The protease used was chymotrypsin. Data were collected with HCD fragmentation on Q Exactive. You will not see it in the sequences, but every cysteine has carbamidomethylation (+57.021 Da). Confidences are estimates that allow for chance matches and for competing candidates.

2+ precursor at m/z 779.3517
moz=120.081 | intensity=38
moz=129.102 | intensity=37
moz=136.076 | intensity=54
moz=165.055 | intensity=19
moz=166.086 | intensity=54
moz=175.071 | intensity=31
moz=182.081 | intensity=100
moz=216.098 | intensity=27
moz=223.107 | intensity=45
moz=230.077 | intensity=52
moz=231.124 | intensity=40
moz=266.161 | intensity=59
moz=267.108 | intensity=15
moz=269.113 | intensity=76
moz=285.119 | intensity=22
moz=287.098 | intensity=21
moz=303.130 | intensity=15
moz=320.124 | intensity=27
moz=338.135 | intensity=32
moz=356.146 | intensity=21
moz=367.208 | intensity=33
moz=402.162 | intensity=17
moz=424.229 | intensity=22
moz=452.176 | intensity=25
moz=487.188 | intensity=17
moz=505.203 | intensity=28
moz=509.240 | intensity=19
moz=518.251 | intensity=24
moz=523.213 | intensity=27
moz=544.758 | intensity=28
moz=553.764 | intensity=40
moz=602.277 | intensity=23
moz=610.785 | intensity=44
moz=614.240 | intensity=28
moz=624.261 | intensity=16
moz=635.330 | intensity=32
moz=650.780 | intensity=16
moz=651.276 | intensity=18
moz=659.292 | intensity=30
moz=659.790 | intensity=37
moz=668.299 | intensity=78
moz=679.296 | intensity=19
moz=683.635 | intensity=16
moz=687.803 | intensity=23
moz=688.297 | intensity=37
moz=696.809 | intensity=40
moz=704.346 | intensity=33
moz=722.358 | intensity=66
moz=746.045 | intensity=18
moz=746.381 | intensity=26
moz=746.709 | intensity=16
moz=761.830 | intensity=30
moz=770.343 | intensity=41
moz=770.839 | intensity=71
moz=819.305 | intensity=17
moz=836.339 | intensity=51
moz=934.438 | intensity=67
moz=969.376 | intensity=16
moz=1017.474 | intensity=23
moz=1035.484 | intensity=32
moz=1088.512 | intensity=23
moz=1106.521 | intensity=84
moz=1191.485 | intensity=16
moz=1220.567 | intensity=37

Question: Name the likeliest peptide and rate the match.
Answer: KHTGPNSPDTANDGF [99%]

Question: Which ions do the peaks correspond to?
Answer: 120.08: imm(F); 166.09: y1; 223.11: y2; 230.08: internal ND; 266.16: b2; 287.10: internal NDG; 320.12: y3-H2O; 338.14: y3; 367.21: b3; 402.16: internal DTAN; 424.23: b4; 452.18: y4; 505.20: y5-H2O; 509.24: b10-H2O++; 518.25: b10++; 523.21: y5; 544.76: b11-H2O++; 553.76: b11++; 602.28: b12-NH3++; 610.79: b12++; 614.24: internal PDTAND; 624.26: y6; 635.33: b6; 659.29: b13-H2O++; 659.79: b13-NH3++; 668.30: b13++; 687.80: b14-H2O++; 688.30: b14-NH3++; 696.81: b14++; 704.35: b7-H2O; 722.36: b7; 770.34: precursor-H2O++; 770.84: precursor-NH3++; 836.34: y8; 934.44: b9; 1017.47: b10-H2O; 1035.48: b10; 1088.51: b11-H2O; 1106.52: b11; 1191.49: y12; 1220.57: b12

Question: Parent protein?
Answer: Heterogeneous nuclear ribonucleoprotein H (HNRNPH1, P31943), residues 98 to 112 (other genes whose proteins hold it: 1).